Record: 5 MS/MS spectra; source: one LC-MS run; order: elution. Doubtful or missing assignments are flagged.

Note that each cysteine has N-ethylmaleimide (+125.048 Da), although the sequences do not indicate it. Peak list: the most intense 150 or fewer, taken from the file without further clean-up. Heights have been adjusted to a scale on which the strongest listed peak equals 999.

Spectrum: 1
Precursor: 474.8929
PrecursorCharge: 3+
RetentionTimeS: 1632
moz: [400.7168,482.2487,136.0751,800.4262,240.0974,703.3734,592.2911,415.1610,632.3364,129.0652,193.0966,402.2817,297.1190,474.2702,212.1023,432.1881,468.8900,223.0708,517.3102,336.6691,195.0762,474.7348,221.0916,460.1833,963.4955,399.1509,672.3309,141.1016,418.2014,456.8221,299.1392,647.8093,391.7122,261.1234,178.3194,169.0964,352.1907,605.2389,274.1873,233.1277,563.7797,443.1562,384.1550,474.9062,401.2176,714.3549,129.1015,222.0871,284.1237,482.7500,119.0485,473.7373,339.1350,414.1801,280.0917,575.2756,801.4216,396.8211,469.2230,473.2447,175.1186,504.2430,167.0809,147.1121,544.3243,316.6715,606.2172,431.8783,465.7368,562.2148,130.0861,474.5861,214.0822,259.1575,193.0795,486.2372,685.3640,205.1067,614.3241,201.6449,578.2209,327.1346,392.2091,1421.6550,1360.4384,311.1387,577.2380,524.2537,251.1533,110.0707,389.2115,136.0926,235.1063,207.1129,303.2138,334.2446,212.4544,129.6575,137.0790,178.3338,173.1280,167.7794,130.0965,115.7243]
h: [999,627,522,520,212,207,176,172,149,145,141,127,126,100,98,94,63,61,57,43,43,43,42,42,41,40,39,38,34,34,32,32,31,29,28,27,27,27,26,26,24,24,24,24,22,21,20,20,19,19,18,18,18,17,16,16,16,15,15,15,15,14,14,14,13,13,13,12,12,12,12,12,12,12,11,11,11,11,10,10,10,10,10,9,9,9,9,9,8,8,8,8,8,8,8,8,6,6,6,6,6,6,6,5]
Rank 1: [-18.0106]-EQGYYPADDVRK
Match confidence: 75%
Other possibilities: none of these 25%
Neutral mass: 1421.657 Da
Assignments: 129.10: y(1)-18; 130.09: y(1)-17; 136.08: Imm-Y; 137.08: Imm-Y 13C; 141.10: int(PA-28); 147.11: y(1); 169.10: int(PA); 193.10: int(GY-28); 201.64: y(3)^2; 212.10: a(2); 221.09: int(GY); 222.09: b(2)-18; 223.07: b(2)-17; 233.13: int(YP-28); 240.10: b(2); 259.16: y(4)^2; 261.12: int(YP); 280.09: b(3)-17; 284.12: int(PAD); 297.12: b(3); 299.14: int(YY-28); 303.21: y(2); 316.67: y(5)^2; 327.13: int(YY); 352.19: y(6)^2; 384.16: int(GYY); 391.71: y(7)-18^2; 399.15: int(PADD); 400.72: y(7)^2; 401.22: y(7)^2 13C; 402.28: y(3); 432.19: a(4); 443.16: b(4)-17; 460.18: b(4); 468.89: parent-18^3; 469.22: parent-18^3 13C; 473.24: y(8)-18^2; 482.25: y(8)^2; 482.75: y(8)^2 13C; 517.31: y(4); 563.78: y(9)^2; 592.29: y(10)^2; 605.24: b(5)-18; 606.22: b(5)-17; 614.32: y(5)-18; 632.34: y(5); 647.81: y(11)-17^2; 685.36: y(6)-18; 703.37: y(6); 800.43: y(7); 963.50: y(8)

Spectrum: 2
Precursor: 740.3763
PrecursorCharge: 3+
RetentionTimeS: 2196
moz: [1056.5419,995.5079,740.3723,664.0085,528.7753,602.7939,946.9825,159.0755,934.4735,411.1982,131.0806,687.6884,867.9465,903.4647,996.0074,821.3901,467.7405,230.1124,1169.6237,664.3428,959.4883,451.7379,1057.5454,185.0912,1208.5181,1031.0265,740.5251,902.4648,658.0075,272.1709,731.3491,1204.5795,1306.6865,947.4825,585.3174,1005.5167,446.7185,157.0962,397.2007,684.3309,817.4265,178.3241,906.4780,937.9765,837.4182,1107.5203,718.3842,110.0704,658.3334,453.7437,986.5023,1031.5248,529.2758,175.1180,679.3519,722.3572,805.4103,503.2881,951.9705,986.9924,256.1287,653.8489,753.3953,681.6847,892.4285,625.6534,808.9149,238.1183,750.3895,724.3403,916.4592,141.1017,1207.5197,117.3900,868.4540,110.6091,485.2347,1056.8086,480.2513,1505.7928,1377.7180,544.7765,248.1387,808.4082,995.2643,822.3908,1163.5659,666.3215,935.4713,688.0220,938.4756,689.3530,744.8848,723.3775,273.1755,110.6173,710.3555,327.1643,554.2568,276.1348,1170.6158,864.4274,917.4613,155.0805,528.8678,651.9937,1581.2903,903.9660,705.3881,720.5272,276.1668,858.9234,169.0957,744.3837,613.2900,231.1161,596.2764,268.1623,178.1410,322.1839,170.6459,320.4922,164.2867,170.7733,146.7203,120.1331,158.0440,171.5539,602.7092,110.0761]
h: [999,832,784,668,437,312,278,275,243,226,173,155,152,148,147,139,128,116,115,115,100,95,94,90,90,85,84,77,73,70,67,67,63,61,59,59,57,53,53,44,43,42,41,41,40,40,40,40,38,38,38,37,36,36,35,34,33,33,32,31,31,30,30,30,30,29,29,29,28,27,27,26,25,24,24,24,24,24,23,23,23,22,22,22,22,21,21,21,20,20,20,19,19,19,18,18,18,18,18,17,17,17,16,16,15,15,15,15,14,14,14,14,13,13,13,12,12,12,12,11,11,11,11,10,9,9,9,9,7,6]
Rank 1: SAAPSATQQAHLPGPSSQGVATR
Match confidence: 99%
Neutral mass: 2218.107 Da
Cleavage: one end was not made by the enzyme
Assignments: 110.07: Imm-H; 131.08: a(2); 141.10: int(AP-28); 155.08: int(PG); 157.10: int(GV); 159.08: b(2); 169.10: int(AP); 175.12: y(1); 185.09: int(PS); 230.11: b(3); 231.12: b(3) 13C; 238.12: int(APS-18); 256.13: int(APS); 276.17: y(2); 327.16: b(4); 451.74: y(9)^2; 480.25: y(10)^2; 485.23: b(6); 503.29: y(5); 528.78: y(11)^2; 529.28: y(11)^2 13C; 554.26: int(PGPSSQ); 585.32: y(12)^2; 613.29: int(PSATQQ); 653.85: y(13)^2; 664.01: y(20)^3; 664.34: y(20)^3 13C; 687.69: y(21)^3; 688.02: y(21)^3 13C; 718.38: y(7); 740.37: parent^3; 744.38: y(15)-18^2; 744.88: y(15)-17^2; 753.40: y(15)^2; 805.41: y(8); 808.41: y(16)-18^2; 808.91: y(16)-17^2; 817.43: y(16)^2; 858.92: b(18)^2; 867.95: y(17)^2; 868.45: y(17)^2 13C; 902.46: y(9); 903.46: y(18)^2; 903.97: y(18)^2 13C; 937.98: y(19)-18^2; 938.48: y(19)-18^2 13C; 946.98: y(19)^2; 947.48: y(19)^2 13C; 959.49: y(10); 986.50: y(20)-18^2; 995.51: y(20)^2; 996.01: y(20)^2 13C; 1031.03: y(21)^2; 1031.52: y(21)^2 13C; 1056.54: y(11); 1057.55: y(11) 13C; 1163.57: b(12); 1169.62: y(12); 1306.69: y(13); 1377.72: y(14); 1505.79: y(15)

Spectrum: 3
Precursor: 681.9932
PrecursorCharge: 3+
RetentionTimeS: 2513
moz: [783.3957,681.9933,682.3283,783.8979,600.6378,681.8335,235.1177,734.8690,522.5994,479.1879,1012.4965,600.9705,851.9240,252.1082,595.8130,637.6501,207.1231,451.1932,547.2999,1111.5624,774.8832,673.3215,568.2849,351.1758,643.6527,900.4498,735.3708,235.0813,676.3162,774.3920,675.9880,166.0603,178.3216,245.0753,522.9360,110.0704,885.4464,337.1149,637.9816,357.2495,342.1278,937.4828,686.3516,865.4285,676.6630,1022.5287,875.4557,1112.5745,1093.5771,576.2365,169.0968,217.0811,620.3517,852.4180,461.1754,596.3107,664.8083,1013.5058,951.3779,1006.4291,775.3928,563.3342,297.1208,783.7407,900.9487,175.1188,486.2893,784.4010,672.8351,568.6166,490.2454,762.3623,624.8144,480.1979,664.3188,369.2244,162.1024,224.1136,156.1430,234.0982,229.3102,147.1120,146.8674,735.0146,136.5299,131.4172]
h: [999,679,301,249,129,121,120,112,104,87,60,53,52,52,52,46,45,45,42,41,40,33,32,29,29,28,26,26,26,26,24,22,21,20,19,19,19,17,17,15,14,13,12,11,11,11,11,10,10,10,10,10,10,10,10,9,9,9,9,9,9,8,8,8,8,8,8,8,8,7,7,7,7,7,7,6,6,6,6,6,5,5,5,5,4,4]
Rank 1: DEPHPPYDRPGYGPPPPR
Match confidence: 90%
Neutral mass: 2042.958 Da
Cleavage: one end was not made by the enzyme
Assignments: 110.07: Imm-H; 175.12: y(1); 207.12: int(PH-28); 217.08: a(2); 235.12: int(PH); 245.08: b(2); 342.13: b(3); 369.22: y(3); 451.19: a(4); 461.18: b(4)-18; 479.19: b(4); 547.30: y(10)^2; 563.33: y(5); 568.28: y(15)^3; 568.62: y(15)^3 13C; 576.24: b(5); 595.81: y(11)-18^2; 596.31: y(11)-18^2 13C; 600.64: y(16)^3; 600.97: y(16)^3 13C; 620.35: y(6); 643.65: y(17)^3; 675.99: parent-18^3; 676.32: parent-18^3 13C; 681.99: parent^3; 682.33: parent^3 13C; 686.35: y(12)^2; 734.87: y(13)^2; 735.37: y(13)^2 13C; 774.39: y(14)-18^2; 774.88: y(14)-17^2; 783.40: y(14)^2; 783.90: y(14)^2 13C; 784.40: y(14)^2 13C2; 851.92: y(15)^2; 852.42: y(15)^2 13C; 900.45: y(16)^2; 900.95: y(16)^2 13C; 937.48: y(9); 951.38: b(8); 1093.58: y(10)

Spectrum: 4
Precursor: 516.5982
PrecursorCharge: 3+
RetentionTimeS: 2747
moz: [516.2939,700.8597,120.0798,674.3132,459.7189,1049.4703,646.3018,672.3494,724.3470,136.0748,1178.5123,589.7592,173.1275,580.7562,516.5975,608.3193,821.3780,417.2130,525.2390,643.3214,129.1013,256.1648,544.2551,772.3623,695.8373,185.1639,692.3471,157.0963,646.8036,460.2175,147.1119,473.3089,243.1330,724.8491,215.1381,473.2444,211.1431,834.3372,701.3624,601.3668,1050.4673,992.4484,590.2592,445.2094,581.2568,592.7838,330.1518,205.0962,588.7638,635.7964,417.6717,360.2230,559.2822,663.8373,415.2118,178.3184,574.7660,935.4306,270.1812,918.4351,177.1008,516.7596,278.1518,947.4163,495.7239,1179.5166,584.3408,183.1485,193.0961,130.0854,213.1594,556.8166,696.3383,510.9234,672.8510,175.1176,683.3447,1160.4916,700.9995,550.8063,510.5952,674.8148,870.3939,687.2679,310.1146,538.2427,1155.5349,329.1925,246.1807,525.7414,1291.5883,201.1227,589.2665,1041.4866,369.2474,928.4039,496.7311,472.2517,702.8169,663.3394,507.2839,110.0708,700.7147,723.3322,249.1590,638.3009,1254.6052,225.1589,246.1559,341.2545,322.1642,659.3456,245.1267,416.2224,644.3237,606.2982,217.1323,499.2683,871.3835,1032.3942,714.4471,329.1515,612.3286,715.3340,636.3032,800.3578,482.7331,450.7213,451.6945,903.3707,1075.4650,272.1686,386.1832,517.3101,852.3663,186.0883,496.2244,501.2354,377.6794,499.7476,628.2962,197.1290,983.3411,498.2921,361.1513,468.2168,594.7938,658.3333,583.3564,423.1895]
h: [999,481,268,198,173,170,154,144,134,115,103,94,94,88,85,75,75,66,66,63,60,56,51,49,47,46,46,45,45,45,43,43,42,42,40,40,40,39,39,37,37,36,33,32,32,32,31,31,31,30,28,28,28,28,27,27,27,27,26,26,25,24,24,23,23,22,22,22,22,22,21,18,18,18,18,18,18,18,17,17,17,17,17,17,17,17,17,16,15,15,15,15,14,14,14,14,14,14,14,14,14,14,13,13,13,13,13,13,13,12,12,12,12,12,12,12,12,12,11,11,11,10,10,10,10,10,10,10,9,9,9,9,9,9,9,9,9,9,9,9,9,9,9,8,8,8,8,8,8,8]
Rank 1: FGQDRDDLQINVK
Match confidence: 99%
Protein's organism: Rhodotorula toruloides
Neutral mass: 1546.773 Da
Assignments: 120.08: Imm-F; 129.10: y(1)-18; 130.09: y(1)-17; 147.11: y(1); 177.10: a(2); 205.10: b(2); 246.18: y(2); 360.22: y(3); 417.67: b(7)^2; 473.31: y(4); 510.60: parent-18^3; 510.92: parent-17^3; 516.60: parent^3; 538.24: b(9)^2; 550.81: y(9)^2; 584.34: y(5)-17; 601.37: y(5); 608.32: y(10)^2; 663.34: y(11)-18^2; 663.84: y(11)-17^2; 672.35: y(11)^2; 672.85: y(11)^2 13C; 700.86: y(12)^2; 701.36: y(12)^2 13C; 714.45: y(6); 834.34: b(7); 947.42: b(8)

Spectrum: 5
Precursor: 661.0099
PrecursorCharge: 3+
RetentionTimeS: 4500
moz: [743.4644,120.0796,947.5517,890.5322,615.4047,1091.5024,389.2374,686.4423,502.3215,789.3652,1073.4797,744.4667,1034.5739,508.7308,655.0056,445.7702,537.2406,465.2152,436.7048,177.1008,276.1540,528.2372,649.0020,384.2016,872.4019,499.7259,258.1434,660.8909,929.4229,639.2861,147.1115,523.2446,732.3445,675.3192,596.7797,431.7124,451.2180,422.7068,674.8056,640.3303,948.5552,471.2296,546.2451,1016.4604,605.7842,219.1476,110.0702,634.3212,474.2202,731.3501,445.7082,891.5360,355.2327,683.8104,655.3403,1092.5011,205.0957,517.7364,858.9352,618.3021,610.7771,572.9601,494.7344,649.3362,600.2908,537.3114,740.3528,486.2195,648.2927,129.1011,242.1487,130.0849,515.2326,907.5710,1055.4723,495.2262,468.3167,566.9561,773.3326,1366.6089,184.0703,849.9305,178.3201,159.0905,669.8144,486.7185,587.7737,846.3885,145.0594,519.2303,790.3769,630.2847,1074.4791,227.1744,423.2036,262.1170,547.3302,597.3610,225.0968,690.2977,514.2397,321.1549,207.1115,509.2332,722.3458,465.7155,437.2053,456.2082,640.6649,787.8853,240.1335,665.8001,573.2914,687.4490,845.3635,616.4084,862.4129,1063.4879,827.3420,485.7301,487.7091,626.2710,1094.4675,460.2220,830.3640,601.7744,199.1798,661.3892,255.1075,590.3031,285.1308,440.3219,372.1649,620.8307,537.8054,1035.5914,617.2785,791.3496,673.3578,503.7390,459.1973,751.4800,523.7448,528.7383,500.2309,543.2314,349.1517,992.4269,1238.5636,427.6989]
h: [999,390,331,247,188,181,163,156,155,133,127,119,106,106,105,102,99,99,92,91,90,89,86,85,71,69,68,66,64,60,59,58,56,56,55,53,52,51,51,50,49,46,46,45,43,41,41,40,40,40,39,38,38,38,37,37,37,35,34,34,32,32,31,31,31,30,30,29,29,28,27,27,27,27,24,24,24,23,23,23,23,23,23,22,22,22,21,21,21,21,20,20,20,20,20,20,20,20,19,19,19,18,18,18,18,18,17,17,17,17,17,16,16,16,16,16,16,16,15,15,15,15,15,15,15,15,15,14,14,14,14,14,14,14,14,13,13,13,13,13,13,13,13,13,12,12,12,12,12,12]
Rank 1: VFHSFGGGTGSGFGALLLEK
Match confidence: 99%
Neutral mass: 1980.008 Da
Cleavage: one end was not made by the enzyme
Assignments: 110.07: Imm-H; 120.08: Imm-F; 129.10: y(1)-18; 130.08: y(1)-17; 145.06: int(GS); 147.11: y(1); 177.10: int(FG-28); 199.18: int(LL-28); 205.10: int(FG); 219.15: a(2); 225.10: int(HS); 227.17: int(LL); 242.15: int(GAL); 258.14: y(2)-18; 262.12: int(FGG); 276.15: y(2); 285.13: int(FH); 349.15: int(SFGG); 355.23: int(GALL); 372.16: int(FHS); 384.20: b(3); 389.24: y(3); 436.70: b(9)-18^2; 437.21: b(9)-18^2 13C; 445.71: b(9)^2; 445.77: y(8)^2; 465.22: b(10)-18^2; 465.72: b(10)-18^2 13C; 471.23: b(4); 474.22: b(10)^2; 502.32: y(4); 508.73: b(11)-18^2; 509.23: b(11)-18^2 13C; 517.74: b(11)^2; 519.23: int(FHSF); 537.24: b(12)-18^2; 546.25: b(12)^2; 590.30: a(5); 600.29: b(5)-18; 610.78: b(13)-18^2; 615.40: y(5); 616.41: y(5) 13C; 618.30: b(5); 639.29: b(14)-18^2; 648.29: b(14)^2; 655.01: parent-18^3; 655.34: parent-18^3 13C; 673.36: y(15)-18^2; 674.81: b(15)-18^2; 675.32: b(6); 683.81: b(15)^2; 686.44: y(6); 687.45: y(6) 13C; 731.35: b(16)-18^2; 732.34: b(7); 740.35: b(16)^2; 743.46: y(7); 744.47: y(7) 13C; 787.89: b(17)-18^2; 789.37: b(8); 858.94: y(18)-18^2; 872.40: b(9)-18; 890.53: y(8); 891.54: y(8) 13C; 929.42: b(10)-18; 947.55: y(9); 948.56: y(9) 13C; 1016.46: b(11)-18; 1034.57: y(10); 1073.48: b(12)-18; 1074.48: b(12)-18 13C; 1238.56: b(13); 1366.61: b(15)

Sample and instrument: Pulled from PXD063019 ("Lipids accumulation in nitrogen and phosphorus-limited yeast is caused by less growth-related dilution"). The study covers Yarrowia lipolytica and Rhodotorula toruloides. Sample conditions: strain: IFO0880; material: cells; method: label-free data-dependent acquisition, Orbitrap Fusion Lumos. The peptides come from proteins digested with trypsin. Fragmentation was carried out by HCD.